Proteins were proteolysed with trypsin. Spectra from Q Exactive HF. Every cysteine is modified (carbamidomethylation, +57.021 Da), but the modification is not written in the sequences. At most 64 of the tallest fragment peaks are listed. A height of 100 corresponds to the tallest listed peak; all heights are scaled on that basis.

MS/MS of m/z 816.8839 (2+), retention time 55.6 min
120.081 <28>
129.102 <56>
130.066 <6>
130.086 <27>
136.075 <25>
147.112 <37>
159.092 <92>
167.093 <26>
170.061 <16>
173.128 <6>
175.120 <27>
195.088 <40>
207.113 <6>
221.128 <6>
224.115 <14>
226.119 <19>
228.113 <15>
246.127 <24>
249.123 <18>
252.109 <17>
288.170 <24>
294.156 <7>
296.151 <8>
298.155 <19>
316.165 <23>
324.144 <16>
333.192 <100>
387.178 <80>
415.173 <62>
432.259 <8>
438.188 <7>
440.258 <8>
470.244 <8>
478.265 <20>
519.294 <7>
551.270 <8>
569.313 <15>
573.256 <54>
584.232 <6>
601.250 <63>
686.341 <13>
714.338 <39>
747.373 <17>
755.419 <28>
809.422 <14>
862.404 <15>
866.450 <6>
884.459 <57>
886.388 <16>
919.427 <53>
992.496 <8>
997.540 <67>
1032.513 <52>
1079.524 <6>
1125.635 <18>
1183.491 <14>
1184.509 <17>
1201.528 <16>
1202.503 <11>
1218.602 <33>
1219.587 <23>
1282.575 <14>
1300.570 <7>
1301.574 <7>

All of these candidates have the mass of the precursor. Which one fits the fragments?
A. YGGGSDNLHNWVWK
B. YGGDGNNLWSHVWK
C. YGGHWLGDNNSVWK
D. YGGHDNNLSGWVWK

C = YGGHWLGDNNSVWK. Count the b and y ions that match: 5 for A, 7 for B, 14 for C and 7 for D.

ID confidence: 0.99
What each peak is: 129.102 y1-H2O, 130.086 y1-NH3, 136.075 imm(Y), 147.112 y1, 159.092 imm(W), 167.093 GH-CO internal, 195.088 GH internal, 252.109 GGH internal, 296.151 HW-CO internal, 316.165 y2-NH3, 324.144 HW internal, 333.192 y2, 387.178 a4, 415.173 b4, 432.259 y3, 438.188 GGHW internal, 519.294 y4, 573.256 a5, 601.250 b5, 686.341 a6, 714.338 b6, 747.373 y6, 862.404 y7, 886.388 b8, 919.427 y8, 1032.513 y9, 1183.491 b11-H2O, 1218.602 y10, 1282.575 b12-H2O, 1300.570 b12, 1301.574 b12 iso1